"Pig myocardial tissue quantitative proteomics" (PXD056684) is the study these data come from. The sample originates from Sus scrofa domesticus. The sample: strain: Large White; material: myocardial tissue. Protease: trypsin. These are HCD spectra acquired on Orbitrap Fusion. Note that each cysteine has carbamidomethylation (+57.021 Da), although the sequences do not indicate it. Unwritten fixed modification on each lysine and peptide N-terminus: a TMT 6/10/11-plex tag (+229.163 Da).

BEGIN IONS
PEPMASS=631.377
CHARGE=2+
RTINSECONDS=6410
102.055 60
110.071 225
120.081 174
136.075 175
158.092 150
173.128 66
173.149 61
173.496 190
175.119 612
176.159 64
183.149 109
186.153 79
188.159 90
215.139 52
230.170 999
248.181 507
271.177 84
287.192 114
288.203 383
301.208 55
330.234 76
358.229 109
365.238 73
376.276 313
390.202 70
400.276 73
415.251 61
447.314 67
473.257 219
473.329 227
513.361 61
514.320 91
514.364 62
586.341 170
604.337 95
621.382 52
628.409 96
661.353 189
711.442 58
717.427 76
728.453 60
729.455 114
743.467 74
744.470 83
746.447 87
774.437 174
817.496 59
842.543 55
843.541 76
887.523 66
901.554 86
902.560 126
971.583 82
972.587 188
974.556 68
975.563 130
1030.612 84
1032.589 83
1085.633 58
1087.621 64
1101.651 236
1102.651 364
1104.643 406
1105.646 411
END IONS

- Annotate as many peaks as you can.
  175.12 y1
288.20 y2
301.21 y5++
975.56 y9
287.19 b1
604.34 b4
661.35 b5
774.44 b6
887.52 b7
974.56 b8
1087.62 b9
158.09 y1-NH3
271.18 y2-NH3
136.08 imm(Y)
230.17 cleaved tag

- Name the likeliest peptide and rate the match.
  GPGYGILSIR (99%)

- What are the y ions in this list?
  y1, y2, y5 and y9.